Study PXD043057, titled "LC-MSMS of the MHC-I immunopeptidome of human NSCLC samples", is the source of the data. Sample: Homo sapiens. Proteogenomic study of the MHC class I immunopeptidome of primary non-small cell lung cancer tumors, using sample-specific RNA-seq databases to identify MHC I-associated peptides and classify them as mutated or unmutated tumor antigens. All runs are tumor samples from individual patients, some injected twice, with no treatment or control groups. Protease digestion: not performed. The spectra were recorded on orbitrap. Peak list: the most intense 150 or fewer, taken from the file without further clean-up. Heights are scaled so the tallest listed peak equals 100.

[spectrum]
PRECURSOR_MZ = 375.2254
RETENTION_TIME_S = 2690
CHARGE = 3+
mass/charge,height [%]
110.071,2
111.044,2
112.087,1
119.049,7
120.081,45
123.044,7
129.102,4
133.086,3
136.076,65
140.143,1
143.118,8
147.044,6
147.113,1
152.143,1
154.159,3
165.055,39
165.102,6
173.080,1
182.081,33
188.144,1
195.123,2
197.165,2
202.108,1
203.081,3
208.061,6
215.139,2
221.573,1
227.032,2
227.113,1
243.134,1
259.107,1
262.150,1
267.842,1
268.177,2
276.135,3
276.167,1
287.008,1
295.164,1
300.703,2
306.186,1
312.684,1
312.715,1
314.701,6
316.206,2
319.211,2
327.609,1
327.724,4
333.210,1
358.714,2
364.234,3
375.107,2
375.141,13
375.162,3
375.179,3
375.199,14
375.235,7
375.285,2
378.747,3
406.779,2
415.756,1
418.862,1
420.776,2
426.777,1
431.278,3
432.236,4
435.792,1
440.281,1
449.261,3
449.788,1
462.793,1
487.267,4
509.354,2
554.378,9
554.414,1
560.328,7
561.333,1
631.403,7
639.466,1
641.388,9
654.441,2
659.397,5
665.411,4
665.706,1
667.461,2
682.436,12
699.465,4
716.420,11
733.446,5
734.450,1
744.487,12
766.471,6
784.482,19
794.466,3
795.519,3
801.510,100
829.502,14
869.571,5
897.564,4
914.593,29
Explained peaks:
182.081 → y1+
295.164 → y2+
276.135 → b2+
432.236 → b3+
560.328 → b4+
659.397 → b5+
716.420 → b6+
358.714 → b6++
829.502 → b7+
259.107 → b2-NH3+
641.388 → b5-H2O+
462.793 → b8-H2O++
631.403 → a5+
801.510 → a7+
112.087 → R-NH3 immonium
120.081 → F immonium
136.076 → Y immonium
561.333 → b4+ isotope
Peptide matches:
1) FQRKVGILY, confident
Theoretical neutral mass: 1122.6550 Da | Precursor error: -0.5 ppm | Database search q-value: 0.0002 | Species: Homo sapiens